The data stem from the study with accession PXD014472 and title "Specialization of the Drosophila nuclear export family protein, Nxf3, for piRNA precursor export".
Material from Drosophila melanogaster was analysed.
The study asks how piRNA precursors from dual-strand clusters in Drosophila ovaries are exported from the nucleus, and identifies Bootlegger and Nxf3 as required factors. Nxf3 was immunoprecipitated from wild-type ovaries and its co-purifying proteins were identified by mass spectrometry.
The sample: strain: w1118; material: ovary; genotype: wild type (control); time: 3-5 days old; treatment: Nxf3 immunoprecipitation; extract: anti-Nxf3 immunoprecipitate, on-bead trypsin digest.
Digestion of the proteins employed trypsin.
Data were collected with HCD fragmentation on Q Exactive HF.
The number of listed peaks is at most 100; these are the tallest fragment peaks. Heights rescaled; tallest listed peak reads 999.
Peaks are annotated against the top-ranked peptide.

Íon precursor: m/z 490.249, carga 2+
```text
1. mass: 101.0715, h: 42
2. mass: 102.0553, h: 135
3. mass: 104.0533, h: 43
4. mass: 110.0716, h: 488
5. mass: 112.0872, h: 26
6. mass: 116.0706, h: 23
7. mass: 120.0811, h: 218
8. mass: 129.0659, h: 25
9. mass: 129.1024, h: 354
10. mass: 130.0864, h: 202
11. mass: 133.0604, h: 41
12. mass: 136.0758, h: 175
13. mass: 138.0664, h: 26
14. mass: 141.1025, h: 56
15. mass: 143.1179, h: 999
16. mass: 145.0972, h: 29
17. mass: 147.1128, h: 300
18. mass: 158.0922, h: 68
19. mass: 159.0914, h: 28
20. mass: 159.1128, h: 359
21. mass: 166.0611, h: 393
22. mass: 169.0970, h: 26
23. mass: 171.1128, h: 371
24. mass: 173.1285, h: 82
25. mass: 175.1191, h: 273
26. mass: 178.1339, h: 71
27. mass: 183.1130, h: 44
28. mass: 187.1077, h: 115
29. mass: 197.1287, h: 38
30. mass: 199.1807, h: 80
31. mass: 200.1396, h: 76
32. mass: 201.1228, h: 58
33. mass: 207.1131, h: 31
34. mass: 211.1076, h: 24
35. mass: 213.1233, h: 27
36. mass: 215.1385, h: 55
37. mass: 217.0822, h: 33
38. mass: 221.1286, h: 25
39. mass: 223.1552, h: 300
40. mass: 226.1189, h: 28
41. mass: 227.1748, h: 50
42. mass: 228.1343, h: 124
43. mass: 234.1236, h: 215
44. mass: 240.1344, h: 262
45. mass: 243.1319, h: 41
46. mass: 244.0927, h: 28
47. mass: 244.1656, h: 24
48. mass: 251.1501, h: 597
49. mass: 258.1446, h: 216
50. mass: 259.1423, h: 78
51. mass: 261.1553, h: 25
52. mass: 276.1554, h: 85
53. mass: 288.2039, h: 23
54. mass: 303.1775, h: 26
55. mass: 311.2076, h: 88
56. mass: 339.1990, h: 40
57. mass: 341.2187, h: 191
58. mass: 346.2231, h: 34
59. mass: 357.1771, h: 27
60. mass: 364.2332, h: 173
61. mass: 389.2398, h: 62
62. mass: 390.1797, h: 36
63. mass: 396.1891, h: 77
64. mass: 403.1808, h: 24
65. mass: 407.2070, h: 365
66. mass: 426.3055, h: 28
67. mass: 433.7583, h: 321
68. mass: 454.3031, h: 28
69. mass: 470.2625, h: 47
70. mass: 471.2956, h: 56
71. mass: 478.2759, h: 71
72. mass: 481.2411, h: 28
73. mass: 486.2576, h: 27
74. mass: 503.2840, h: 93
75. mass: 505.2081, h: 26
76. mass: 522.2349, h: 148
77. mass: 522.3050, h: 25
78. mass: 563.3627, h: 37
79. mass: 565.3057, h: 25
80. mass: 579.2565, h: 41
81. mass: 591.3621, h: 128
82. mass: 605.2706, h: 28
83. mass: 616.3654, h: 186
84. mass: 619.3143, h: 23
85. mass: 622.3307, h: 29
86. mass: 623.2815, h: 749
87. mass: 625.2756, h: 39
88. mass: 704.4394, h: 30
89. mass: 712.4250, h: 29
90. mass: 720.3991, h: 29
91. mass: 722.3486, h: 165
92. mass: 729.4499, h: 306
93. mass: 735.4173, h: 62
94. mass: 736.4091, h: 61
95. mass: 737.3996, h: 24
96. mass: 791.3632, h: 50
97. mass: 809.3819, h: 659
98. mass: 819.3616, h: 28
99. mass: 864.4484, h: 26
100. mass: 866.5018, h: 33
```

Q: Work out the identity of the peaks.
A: 143.1179 is a2 | 623.2815 is y5 | 809.3819 is y7 | 171.1128 is b2 | 407.2070 is y3 | 175.1191 is y1 | 240.1344 is b3-H2O | 258.1446 is b3 | 722.3486 is y6 | 522.2349 is y4 | 259.1423 is y2-NH3 | 396.1891 is y7-H2O++ | 158.0922 is y1-NH3 | 104.0533 is Imm-M | 339.1990 is b4-H2O | 390.1797 is y3-NH3 | 481.2411 is prec-H2O++ | 605.2706 is y5-H2O | 112.0872 is Imm-R-NH3 | 505.2081 is y4-NH3 | 403.1808 is int SVTD

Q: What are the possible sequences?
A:
* GLSVTDMTR (secure)

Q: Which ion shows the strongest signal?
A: Assignment for m/z 143.1179: a2, i.e. the first 2 residues (GL), charge 1+, minus CO.

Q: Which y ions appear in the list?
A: y1, y3, y4, y5, y6 and y7.

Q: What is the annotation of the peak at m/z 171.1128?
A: The peak at m/z 171.1128 is assigned to b2, which represents the first 2 residues (GL), charge 1+.

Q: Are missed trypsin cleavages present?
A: None.